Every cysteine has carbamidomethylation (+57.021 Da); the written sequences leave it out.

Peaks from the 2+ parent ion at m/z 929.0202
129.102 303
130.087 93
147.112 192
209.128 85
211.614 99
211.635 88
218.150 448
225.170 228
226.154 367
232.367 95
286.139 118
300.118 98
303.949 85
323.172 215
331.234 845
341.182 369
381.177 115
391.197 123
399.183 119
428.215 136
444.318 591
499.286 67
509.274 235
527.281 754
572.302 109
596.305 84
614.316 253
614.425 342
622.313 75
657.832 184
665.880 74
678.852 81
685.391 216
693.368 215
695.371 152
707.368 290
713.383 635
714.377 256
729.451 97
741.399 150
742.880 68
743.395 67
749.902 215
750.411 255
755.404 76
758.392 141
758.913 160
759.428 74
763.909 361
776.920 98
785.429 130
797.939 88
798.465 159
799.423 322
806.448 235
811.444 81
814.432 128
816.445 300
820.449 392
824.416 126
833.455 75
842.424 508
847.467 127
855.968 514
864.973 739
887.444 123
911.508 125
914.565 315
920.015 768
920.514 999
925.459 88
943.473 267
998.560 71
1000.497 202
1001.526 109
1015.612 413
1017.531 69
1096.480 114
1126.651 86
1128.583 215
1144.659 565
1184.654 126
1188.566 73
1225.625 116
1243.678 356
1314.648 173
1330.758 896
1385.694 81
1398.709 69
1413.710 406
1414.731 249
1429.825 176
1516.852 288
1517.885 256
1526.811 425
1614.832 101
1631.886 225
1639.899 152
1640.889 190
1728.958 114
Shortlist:
1. KPDSVSVETGKDAVILAK - 99%
Mods: none | Elemental formula: C81H141N21O28 | Calculated mass: 1856.0255 Da | Intensity explained: 76% | Bond coverage: 17 of 17 | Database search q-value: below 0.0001 | Source protein: Myosin-binding protein C, fast-type (Mybpc2, Q5XKE0) | Location: 53-70 | Taxon: Mus musculus | Neutral mass: 1856.026 Da
Peak labels: 147.112 y1, 218.150 y2, 331.234 y3, 444.318 y4, 614.425 y6, 729.451 y7, 914.565 y9, 1015.612 y10, 1144.659 y11, 1330.758 y13, 665.880 y13++, 1429.825 y14, 1516.852 y15, 1631.886 y16, 816.445 y16++, 1728.958 y17, 864.973 y17++, 226.154 b2, 341.182 b3, 428.215 b4, 527.281 b5, 614.316 b6, 713.383 b7, 842.424 b8, 943.473 b9, 1000.497 b10, 1128.583 b11, 622.313 b12++, 1314.648 b13, 657.832 b13++, 1413.710 b14, 707.368 b14++, 1526.811 b15, 763.909 b15++, 1639.899 b16, 820.449 b16++, 855.968 b17++, 129.102 y1-H2O, 130.087 y1-NH3, 1126.651 y11-H2O, 750.411 y15-NH3++, 209.128 b2-NH3, 323.172 b3-H2O, 509.274 b5-H2O, 596.305 b6-H2O, 695.371 b7-H2O, 824.416 b8-H2O, 925.459 b9-H2O, 755.404 b15-NH3++, 811.444 b16-H2O++, 847.467 b17-NH3++, 499.286 a5, 685.391 a7, 814.432 a8, 920.015 prec-H2O++, 920.514 prec-NH3++, 286.139 DAV internal, 300.118 PDS internal, 1640.889 b16 13C

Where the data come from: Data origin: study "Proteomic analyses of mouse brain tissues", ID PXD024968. Biological source: Mus musculus. The peptides come from proteins digested with trypsin. MS instrument: Q Exactive HF | fragmentation: HCD.